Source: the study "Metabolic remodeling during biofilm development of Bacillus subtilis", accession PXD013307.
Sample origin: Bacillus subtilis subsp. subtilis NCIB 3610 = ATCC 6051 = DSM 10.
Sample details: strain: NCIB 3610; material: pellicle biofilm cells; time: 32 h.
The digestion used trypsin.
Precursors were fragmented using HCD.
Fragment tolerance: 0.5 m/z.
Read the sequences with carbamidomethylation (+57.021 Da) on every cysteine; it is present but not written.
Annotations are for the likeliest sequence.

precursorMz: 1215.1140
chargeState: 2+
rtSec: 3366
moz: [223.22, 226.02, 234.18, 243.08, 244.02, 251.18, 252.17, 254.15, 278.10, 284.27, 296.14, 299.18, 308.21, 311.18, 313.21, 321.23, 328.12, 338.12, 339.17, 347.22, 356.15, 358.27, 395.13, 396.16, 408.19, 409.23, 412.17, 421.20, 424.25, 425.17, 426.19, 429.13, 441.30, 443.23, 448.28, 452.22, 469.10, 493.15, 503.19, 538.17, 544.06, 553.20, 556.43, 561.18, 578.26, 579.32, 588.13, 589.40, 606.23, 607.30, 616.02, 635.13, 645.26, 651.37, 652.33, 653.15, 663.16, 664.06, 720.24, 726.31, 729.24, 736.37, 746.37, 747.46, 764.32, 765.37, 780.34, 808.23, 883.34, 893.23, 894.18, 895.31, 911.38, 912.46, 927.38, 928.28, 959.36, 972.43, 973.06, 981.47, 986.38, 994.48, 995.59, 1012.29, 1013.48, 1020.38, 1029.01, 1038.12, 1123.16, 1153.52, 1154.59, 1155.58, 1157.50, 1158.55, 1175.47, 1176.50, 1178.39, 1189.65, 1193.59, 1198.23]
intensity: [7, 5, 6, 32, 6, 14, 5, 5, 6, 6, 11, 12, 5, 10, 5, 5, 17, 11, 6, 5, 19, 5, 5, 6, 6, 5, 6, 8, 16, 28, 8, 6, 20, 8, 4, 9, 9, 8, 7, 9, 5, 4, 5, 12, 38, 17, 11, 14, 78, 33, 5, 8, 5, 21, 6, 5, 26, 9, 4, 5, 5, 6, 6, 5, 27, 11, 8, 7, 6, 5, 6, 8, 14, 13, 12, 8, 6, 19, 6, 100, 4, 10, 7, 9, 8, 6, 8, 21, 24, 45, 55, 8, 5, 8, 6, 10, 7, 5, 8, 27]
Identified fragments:
425.17	y(3) +SYR
538.17	y(4) +L
651.37	y(5) +L
780.34	y(6) +E
927.38	y(7) +F
1153.52	y(9) +PE
981.47	y(16)(2+)
243.08	b(3) +GQG
356.15	b(4) +L
469.10	b(5) +L
606.23	b(6) +H
663.16	b(7) +G
764.32	b(8) +T
911.38	b(9) +F
1175.47	b(11) +TY
408.19	y(3)-17
226.02	b(3)-17
452.22	b(5)-17
589.40	b(6)-17
645.26	b(7)-18
746.37	b(8)-18
994.48	b(10)-18
1157.50	b(11)-18
1158.55	b(11)-17
328.12	a(4)
441.30	a(5)
578.26	a(6)
736.37	a(8)
883.34	a(9)
338.12	y(2) or b(4)-18
426.19	y(3) isotope
607.30	b(6) isotope
652.33	y(5) isotope
664.06	b(7) isotope
765.37	b(8) isotope
928.28	y(7) isotope
995.59	b(10)-18 isotope
Rank 1: GQGLLHGTFTYTPEFELLSYR
Assignment confidence: very strong
Chemical formula: C113H165N27O33; Mass error: +2.9 ppm; Organism: Bacillus subtilis